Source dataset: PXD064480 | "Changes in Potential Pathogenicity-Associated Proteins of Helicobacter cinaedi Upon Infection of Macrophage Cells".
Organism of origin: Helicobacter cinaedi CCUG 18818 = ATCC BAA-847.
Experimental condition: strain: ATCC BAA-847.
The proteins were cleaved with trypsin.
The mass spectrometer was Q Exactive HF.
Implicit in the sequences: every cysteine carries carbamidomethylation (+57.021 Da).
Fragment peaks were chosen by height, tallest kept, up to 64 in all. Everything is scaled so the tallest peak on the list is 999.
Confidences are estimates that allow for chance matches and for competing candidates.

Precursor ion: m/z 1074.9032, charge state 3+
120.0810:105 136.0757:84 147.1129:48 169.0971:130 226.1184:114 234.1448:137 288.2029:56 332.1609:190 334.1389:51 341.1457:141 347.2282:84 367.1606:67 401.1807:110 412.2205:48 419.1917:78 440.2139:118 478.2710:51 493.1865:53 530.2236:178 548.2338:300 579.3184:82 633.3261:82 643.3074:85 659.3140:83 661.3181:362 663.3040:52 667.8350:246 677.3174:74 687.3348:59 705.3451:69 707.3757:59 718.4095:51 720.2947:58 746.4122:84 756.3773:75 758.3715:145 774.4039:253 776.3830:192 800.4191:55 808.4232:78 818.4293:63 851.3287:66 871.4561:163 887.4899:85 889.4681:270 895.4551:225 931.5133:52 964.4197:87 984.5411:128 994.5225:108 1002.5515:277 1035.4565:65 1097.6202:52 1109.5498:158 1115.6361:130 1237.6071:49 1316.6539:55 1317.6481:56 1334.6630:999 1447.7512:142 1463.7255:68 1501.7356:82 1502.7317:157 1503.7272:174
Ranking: {"ALTFEDVLLIPAYSEILPQDVSTQTMLSK": "secure, 99%"}
Calculated monoisotopic mass: 3221.6781 Da | Precursor mass error: +3.0 ppm | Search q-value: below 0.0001 | Source protein: Inosine-5'-monophosphate dehydrogenase (guaB, A0AAI8ML05) | Precursor neutral mass: 3221.688 Da | Residues the ladder does not order: A1-D6, P11-I16
Annotation: 120.0810 is imm F; 136.0757 is imm Y; 147.1129 is y1; 169.0971 is internal-PA; 226.1184 is internal-PQ; 234.1448 is y2; 332.1609 is internal-PAY; 341.1457 is internal-PQD; 347.2282 is y3; 419.1917 is internal-PAYS; 440.2139 is internal-PQDV; 478.2710 is y4; 548.2338 is internal-PAYSE; 579.3184 is y5; 661.3181 is internal-PAYSEI; 667.8350 is y12++; 677.3174 is b6; 707.3757 is y6; 758.3715 is b7-H2O; 776.3830 is b7; 808.4232 is y7; 871.4561 is b8-H2O; 889.4681 is b8; 895.4551 is y8; 984.5411 is b9-H2O; 994.5225 is y9; 1002.5515 is b9; 1097.6202 is b10-H2O; 1109.5498 is y10; 1115.6361 is b10; 1237.6071 is y11; 1316.6539 is y12-H2O; 1317.6481 is y12-NH3; 1334.6630 is y12; 1447.7512 is y13